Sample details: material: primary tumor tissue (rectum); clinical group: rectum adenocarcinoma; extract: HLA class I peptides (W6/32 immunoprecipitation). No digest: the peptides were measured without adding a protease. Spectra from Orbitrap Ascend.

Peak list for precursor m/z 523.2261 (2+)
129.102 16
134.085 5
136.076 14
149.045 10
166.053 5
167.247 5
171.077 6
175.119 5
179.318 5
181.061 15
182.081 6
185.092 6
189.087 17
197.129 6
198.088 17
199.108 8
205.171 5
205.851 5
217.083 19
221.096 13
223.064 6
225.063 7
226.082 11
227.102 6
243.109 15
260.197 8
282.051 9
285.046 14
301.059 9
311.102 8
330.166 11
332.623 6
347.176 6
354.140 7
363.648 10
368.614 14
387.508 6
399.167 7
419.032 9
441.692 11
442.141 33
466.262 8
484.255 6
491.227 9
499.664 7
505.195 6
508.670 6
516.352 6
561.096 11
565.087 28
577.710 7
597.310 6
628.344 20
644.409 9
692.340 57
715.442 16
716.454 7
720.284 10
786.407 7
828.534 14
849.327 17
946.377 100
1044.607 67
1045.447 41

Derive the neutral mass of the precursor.
In daltons, 1044.438, from (m/z − 1.00728) × 2.

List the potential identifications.
VPENTM(+15.99)HAM (0.95)

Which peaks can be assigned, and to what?
221.096 [y2], 505.195 [y4], 720.284 [y6], 849.327 [y7], 946.377 [y8], 197.129 [b2], 491.227 [p-CH4SO++], 1045.447 [p]
Looks chimeric with: SEIAQKQKL, charge 2, m/z 522.81; its peaks: 217.083 [b2], 260.197 [y2], 330.166 [b3], 516.352 [y4], 644.409 [y5], 828.534 [y7]